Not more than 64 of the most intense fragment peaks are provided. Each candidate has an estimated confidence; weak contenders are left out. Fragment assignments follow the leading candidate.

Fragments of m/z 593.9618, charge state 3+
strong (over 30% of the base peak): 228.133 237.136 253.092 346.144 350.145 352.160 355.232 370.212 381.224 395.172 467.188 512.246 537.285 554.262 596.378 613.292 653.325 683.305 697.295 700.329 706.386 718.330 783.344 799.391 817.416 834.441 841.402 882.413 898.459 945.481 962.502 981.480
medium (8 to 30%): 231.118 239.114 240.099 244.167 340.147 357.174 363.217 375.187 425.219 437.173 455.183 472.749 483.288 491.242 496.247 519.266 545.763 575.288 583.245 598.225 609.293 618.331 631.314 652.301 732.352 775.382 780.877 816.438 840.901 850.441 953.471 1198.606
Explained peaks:
| m/z | ion |
|---|---|
| 375.19 | y3 +EQV |
| 512.25 | y4 +H |
| 613.29 | y5 +T |
| 700.33 | y6 +S |
| 799.39 | y7 +V |
| 898.46 | y8 +V |
| 1198.61 | y11 +DGK |
| 775.38 | y14++ +DVH |
| 840.90 | y15++ +M |
| 231.12 | b2 +VM |
| 346.14 | b3 +D |
| 697.30 | b6 +VHD |
| 882.41 | b8 +GK |
| 981.48 | b9 +V |
| 491.24 | b9++ |
| 228.13 | y2-H2O |
| 357.17 | y3-H2O |
| 683.31 | y6-NH3 |
| 340.15 | b6-H2O++ |
| 575.29 | b11-H2O++ |
| 352.16 | internal-DVH |
| 467.19 | internal-DVHD |
| 841.40 | y15++ isotope |
First choice: VMDVHDGKVVSTHEQV
ID confidence: 99%
Calculated monoisotopic mass: 1778.8621 Da
Share of listed intensity explained: 40%
Backbone bonds with an ion: 11 of 15
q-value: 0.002
Species: Homo sapiens
Precursor neutral mass: 1778.864 Da
Order not shown by the fragments: V4-H5, G7-K8, E14-V16

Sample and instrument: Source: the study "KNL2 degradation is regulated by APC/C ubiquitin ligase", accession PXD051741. Sample species: Arabidopsis thaliana. Experimental condition: extract: IgG bead affinity purification, in-gel tryptic digest. enzyme=trypsin. For these measurements the instrument was maXis.